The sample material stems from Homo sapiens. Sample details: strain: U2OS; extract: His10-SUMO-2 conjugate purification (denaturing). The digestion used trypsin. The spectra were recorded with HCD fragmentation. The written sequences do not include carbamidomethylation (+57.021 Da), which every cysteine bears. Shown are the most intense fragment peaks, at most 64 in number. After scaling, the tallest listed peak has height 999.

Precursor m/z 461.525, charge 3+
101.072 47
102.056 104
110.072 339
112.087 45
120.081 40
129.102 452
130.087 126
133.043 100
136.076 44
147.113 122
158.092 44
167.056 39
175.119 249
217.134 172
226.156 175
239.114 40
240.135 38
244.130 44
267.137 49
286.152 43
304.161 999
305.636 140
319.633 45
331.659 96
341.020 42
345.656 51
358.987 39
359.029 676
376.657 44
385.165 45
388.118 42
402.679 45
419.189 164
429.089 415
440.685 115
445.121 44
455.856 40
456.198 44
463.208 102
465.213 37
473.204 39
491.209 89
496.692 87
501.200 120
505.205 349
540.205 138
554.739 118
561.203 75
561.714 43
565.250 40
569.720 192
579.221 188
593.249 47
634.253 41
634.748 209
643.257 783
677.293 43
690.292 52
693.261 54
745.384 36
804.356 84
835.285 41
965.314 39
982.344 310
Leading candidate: PFRCENCDER
Estimated probability: 99%
Mods: only the fixed ones
Chemical formula: C54H83N19O20S2
Calculated monoisotopic mass: 1381.5503 Da
Intensity explained: 49%
Cleavages seen: 8 of 9
From protein: Zinc finger protein 652 (ZNF652, Q9Y2D9)
Residues: 384-393
Measured neutral mass: 1381.553 Da
Identified fragments:
101.072 47 ?
102.056 104 Imm-E
110.072 339 ?
112.087 45 Imm-R-NH3
120.081 40 Imm-F
129.102 452 ?
130.087 126 ?
133.043 100 Imm-C(cam)
136.076 44 ?
147.113 122 ?
158.092 44 y1-NH3
167.056 39 ?
175.119 249 y1
217.134 172 a2
226.156 175 ?
239.114 40 ?
240.135 38 ?
244.130 44 ?
267.137 49 ?
286.152 43 y2-H2O
304.161 999 y2
305.636 140 ?
319.633 45 ?
331.659 96 ?
341.020 42 ?
345.656 51 b5 2+
358.987 39 ?
359.029 676 ?
376.657 44 ?
385.165 45 ?
388.118 42 ?
402.679 45 b6 2+
419.189 164 y3
429.089 415 ?
440.685 115 ?
445.121 44 ?
455.856 40 p-NH3 3+
456.198 44 ?
463.208 102 ?
465.213 37 ?
473.204 39 ?
491.209 89 ?
496.692 87 ?
501.200 120 ?
505.205 349 ?
540.205 138 b8 2+
554.739 118 ?
561.203 75 y4-H2O
561.714 43 ?
565.250 40 ?
569.720 192 y8 2+
579.221 188 y4
593.249 47 FRCE internal
634.253 41 y9-H2O 2+
634.748 209 y9-NH3 2+
643.257 783 y9 2+
677.293 43 ?
690.292 52 ?
693.261 54 y5
745.384 36 ?
804.356 84 b6
835.285 41 ?
965.314 39 y7-NH3
982.344 310 y7